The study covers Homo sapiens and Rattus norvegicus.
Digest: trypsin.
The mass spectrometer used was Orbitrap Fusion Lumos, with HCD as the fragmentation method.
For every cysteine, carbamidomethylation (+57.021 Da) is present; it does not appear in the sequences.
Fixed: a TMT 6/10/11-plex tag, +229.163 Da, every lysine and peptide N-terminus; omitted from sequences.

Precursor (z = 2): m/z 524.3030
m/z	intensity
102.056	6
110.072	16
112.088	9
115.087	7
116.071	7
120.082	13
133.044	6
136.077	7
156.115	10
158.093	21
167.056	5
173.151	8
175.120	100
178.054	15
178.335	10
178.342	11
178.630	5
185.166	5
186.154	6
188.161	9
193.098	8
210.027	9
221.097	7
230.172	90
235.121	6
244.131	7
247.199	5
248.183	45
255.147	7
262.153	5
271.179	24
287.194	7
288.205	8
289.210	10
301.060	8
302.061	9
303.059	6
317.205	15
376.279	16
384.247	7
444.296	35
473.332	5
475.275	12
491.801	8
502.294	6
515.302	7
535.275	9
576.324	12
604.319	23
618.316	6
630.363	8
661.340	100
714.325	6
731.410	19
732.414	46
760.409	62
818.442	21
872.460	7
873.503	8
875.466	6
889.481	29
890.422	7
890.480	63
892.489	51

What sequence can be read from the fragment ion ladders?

For the precursor at m/z 524.3030 in charge state 2+, the neutral mass is 1046.591 Da.

y series read C-terminus first; origin at water plus a proton (19.018):
y1 175.120: +156.102 = R
y2 288.205: +113.085 = L/I
y ion 444.296: +156.091 = a gap, perhaps R, or G + V
y ion 630.363: +186.067 = a gap, perhaps W, or A + D, or E + G
y ion 731.410: +101.047 = T
Gap between the last y ion and the whole peptide (MH+): 316.19 = S with the terminal +229.16

Starting from a proton (1.007), the b series reads from the N-terminus:
b1 317.205: +316.198 = S with the terminal +229.16
b3 475.275: +158.070 = a gap, perhaps A + S, or G + T
b4 604.319: +129.044 = E
b5 661.340: +57.021 = G
b6 760.409: +99.069 = V
From the last b ion to the whole peptide (MH+ - H2O): 269.18 = a gap, perhaps L/I + R

b 475.275 plus y 630.363 differs from the neutral mass plus two protons by 57.03 = G

The match is STGEGVIR (calculated mass 1046.592 Da). The steps do not tell L from I, so the letters chosen there are not shown by the ladders.

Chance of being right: 99%
Fragment assignments:
102.06	imm(E)
112.09	imm(R-NH3)
158.09	y1-NH3
175.12	y1
230.17	whole tag
271.18	y2-NH3
288.21	y2
289.21	a1
317.21	b1
444.30	y4
475.28	b3
515.30	precursor-H2O(2+)
576.32	a4
604.32	b4
630.36	y6
661.34	b5
731.41	y7
732.41	a6
760.41	b6